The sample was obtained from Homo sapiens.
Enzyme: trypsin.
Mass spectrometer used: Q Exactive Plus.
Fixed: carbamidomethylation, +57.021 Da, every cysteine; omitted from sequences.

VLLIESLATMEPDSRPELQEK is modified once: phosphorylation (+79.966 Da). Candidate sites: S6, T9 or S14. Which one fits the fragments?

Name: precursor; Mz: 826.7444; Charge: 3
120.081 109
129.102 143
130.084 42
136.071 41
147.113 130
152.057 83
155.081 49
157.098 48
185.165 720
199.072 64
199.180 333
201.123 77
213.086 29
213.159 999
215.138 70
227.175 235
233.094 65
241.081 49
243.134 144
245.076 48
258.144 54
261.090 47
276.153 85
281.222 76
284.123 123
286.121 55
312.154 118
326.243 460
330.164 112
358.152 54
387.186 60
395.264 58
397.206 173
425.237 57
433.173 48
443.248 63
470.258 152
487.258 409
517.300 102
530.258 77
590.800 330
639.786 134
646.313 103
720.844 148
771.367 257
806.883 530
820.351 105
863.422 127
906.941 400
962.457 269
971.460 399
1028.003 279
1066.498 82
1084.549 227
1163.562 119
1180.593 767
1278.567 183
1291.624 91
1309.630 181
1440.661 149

There is a fit between y10++ at 639.786, y8 at 1066.498 and y10 at 1278.567 and S14, and none between y10++ at 639.786, y8 at 1066.498 and y10 at 1278.567 and T9. Ion(s) y10++ at 639.786, y13++ at 820.351 and y10 at 1278.567: match for S14, no match for S6. The modification is assigned to S14: VLLIESLATMEPDS[+79.9663]RPELQEK.

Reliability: 99%
Fragment annotation: 129.102 [y1-H2O]; 130.084 [y1-NH3]; 147.113 [y1]; 185.165 [a2]; 199.180 [LL-CO internal]; 201.123 [SL internal]; 213.086 [PD internal]; 213.159 [b2]; 215.138 [IE-CO internal]; 227.175 [LL internal]; 233.094 [TM internal]; 243.134 [IE internal]; 258.144 [y2-H2O]; 261.090 [ME internal]; 276.153 [y2]; 312.154 [IES-H2O internal]; 326.243 [b3]; 330.164 [IES internal]; 387.186 [y3-NH3]; 433.173 [ATME internal]; 443.248 [LIES internal]; 517.300 [y4]; 590.800 [y10-H3PO4++]; 639.786 [y10++]; 720.844 [y12-H3PO4++]; 771.367 [y13-H3PO4++]; 806.883 [y14-H3PO4++]; 820.351 [y13++]; 863.422 [y15-H3PO4++]; 906.941 [y16-H3PO4++]; 971.460 [y17-H3PO4++]; 1028.003 [y18-H3PO4++]; 1066.498 [y8]; 1084.549 [y19-H3PO4++]; 1180.593 [y10-H3PO4]; 1278.567 [y10]; 1309.630 [y11-H3PO4]; 1440.661 [y12-H3PO4]